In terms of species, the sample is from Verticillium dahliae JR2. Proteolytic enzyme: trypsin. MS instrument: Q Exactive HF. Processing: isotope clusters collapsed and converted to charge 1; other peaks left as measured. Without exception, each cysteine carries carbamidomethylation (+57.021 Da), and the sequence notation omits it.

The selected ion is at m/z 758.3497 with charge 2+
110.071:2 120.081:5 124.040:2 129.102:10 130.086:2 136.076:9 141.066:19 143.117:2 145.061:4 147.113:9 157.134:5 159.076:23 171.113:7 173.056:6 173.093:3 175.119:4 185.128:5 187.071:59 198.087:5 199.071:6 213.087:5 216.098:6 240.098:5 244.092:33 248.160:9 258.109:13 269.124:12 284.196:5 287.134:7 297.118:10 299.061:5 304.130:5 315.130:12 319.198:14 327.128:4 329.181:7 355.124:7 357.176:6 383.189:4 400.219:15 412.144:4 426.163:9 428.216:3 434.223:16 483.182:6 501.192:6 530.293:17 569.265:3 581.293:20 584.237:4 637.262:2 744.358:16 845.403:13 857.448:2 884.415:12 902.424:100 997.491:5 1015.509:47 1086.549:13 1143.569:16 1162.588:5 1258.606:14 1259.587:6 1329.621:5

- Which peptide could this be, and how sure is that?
    GEAN[Deamidated]GAIGTYFDATK, 0.99

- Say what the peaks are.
  147.113,y1
248.160,y2
319.198,y3
434.223,y4
581.293,y5
744.358,y6
845.403,y7
902.424,y8
1015.509,y9
1086.549,y10
1143.569,y11
1258.606,y12
1329.621,y13
187.071,b2
258.109,b3
501.192,b6
129.102,y1-18
130.086,y1-17
884.415,y8-18
997.491,y9-18
240.098,b3-18
355.124,b4-18
412.144,b5-18
483.182,b6-18
159.076,a2
143.117,int. IG-28
145.061,int. N[Deamidated]G-28
157.134,int. AI-28
171.113,int. IG
173.056,int. N[Deamidated]G
173.093,int. AT
185.128,int. AI
244.092,int. AN[Deamidated]G
315.130,int. AN[Deamidated]GA
357.176,int. N[Deamidated]GAI
426.163,int. YFD
120.081,F immonium
136.076,Y immonium

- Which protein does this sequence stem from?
  Alcohol acetyltransferase (BJF96_g8919, A0AA44WBI1), residues 311 to 325 (other genes whose proteins hold it: 1).

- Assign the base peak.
  Ion: y8. m/z: 902.424. Corresponds to the last 8 residues (GTYFDATK), charge 1+.

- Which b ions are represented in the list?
  b2, b3 and b6.

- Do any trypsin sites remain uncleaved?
  Zero missed sites.